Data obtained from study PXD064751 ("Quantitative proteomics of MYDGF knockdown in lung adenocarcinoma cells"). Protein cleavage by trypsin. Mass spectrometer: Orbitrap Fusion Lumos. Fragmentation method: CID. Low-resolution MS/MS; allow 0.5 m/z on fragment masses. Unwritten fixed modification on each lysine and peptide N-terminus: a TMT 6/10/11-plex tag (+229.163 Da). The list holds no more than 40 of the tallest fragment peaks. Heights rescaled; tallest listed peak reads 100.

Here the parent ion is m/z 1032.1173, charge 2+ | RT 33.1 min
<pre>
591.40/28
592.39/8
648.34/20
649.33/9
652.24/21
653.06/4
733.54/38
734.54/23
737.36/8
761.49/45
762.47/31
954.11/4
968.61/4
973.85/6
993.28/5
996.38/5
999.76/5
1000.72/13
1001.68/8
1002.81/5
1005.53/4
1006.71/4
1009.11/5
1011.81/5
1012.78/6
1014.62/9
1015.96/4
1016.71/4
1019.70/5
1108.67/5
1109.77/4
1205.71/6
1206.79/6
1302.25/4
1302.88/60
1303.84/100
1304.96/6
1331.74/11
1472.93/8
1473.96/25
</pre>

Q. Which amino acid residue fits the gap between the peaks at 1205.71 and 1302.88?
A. The peaks are 97.17 apart, matching proline (P) with residue mass 97.05.

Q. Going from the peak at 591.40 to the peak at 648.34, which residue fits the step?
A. Measured gap 56.94 versus residue mass 57.02: a match to glycine (G).

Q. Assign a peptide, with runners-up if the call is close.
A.
#1 VFDGIPPPYDKK [99%]

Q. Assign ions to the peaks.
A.
m/z 591.40: b3
m/z 592.39: b3 isotope
m/z 648.34: b4
m/z 649.33: b4 isotope
m/z 652.24: y7++
m/z 733.54: y2
m/z 734.54: y2 isotope
m/z 737.36: y9++
m/z 761.49: b5
m/z 1011.81: y4
m/z 1108.67: y5
m/z 1109.77: y5 isotope
m/z 1205.71: y6
m/z 1302.88: y7
m/z 1472.93: y9

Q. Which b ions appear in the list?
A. b3, b4 and b5.

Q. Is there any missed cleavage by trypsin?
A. The sequence shows 1: after K11.

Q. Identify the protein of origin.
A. Large ribosomal subunit protein uL13 (RPL13A, P40429), residues 104 to 115; it is shared, with other genes numbering 1.